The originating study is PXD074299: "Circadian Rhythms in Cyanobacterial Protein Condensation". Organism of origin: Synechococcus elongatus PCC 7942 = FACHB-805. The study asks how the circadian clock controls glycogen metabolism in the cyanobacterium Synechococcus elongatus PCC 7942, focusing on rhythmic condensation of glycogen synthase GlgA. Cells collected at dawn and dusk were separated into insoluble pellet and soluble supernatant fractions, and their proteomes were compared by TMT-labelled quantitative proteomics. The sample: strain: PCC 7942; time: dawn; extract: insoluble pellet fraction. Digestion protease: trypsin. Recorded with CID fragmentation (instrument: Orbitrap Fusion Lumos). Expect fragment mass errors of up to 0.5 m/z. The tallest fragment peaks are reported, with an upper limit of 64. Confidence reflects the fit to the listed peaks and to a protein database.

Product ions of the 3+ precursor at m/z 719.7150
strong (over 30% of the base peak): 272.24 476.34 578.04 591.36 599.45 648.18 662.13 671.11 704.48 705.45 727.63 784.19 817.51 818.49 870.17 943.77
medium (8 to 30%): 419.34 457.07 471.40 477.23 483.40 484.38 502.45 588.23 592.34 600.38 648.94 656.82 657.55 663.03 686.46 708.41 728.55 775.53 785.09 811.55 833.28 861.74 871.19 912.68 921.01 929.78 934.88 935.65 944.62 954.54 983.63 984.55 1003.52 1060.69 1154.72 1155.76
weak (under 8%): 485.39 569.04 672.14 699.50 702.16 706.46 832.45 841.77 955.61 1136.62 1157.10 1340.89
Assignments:
272.24: y2 +PR
419.34: y3 +F
476.34: y4 +G
591.36: y5 +D
704.48: y6 +L
817.51: y7 +I
1003.52: y8 +W
502.45: y8++
1060.69: y9 +G
588.23: y10++ +N
471.40: b2 +(tmt)-LQ
599.45: b3 +Q
811.55: b5 +PD
912.68: b6 +T
457.07: b6++
983.63: b7 +A
1154.72: b9 +NG
578.04: b9++
1340.89: b10 +W
671.11: b10++
727.63: b11++ +I
784.19: b12++ +L
841.77: b13++ +D
870.17: b14++ +G
943.77: b15++ +F
686.46: y6-H2O
1136.62: b9-H2O
569.04: b9-H2O++
662.13: b10-H2O++
832.45: b13-H2O++
477.23: y4 iso1
592.34: y5 iso1
600.38: b3 iso1
705.45: y6 iso1
818.49: y7 iso1
984.55: b7 iso1
1155.76: b9 iso1
Proposed peptide: (tmt)-LQQPDTANGWILDGFPR
Confidence in the match: 0.99
Calculated monoisotopic mass: 2156.1217 Da
Precursor error: +0.7 ppm
Cleavages seen: 13 of 16
From protein: Adenylate kinase (adk, Q31L26)
Measured neutral mass: 2156.123 Da